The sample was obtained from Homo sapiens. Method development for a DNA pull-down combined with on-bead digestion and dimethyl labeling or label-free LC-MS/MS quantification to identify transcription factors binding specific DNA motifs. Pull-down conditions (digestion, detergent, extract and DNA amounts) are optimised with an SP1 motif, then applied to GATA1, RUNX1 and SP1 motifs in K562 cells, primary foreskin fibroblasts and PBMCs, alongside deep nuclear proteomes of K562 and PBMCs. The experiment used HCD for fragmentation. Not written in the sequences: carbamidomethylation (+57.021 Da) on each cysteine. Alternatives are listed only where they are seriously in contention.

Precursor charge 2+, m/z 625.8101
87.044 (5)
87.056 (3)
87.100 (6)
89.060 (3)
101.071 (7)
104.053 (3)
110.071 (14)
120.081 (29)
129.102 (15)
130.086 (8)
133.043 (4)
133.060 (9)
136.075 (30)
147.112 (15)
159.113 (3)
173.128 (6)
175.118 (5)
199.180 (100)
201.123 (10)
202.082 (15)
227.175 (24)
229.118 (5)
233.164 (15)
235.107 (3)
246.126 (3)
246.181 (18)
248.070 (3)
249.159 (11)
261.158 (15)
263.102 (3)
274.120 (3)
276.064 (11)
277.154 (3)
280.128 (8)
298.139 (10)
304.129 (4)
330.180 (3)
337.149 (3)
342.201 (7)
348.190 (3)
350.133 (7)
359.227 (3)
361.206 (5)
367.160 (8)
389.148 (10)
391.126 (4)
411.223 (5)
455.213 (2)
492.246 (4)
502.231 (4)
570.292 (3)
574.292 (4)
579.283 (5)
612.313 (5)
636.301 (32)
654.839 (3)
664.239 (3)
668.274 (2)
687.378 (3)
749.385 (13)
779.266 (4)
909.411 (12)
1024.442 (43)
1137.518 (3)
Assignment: LIDCLGSMDVK - 0.99
Mods: only the fixed ones; Elemental formula: C52H91N13O18S2; Calculated monoisotopic mass: 1249.6046 Da; Matched intensity: 58%; Taxon: Homo sapiens; Measured neutral mass: 1249.606 Da; Stretches of unproven order: none
Fragment matches:
imm M: 104.053
y1-H2O: 129.102
y1-NH3: 130.086
imm C(cam): 133.043
y1: 147.112
a2: 199.180
internal-ID-CO: 201.123
b2: 227.175
internal-ID: 229.118
internal-CL-CO: 246.126
y2: 246.181
internal-DC-CO: 248.070
internal-CL: 274.120
internal-DC: 276.064
b3: 342.201
y3: 361.206
internal-IDC: 389.148
internal-GSMD: 391.126
y8 2+: 455.213
y4: 492.246
b4: 502.231
y5: 579.283
y6: 636.301
y7: 749.385
y8: 909.411
y9: 1024.442
y10: 1137.518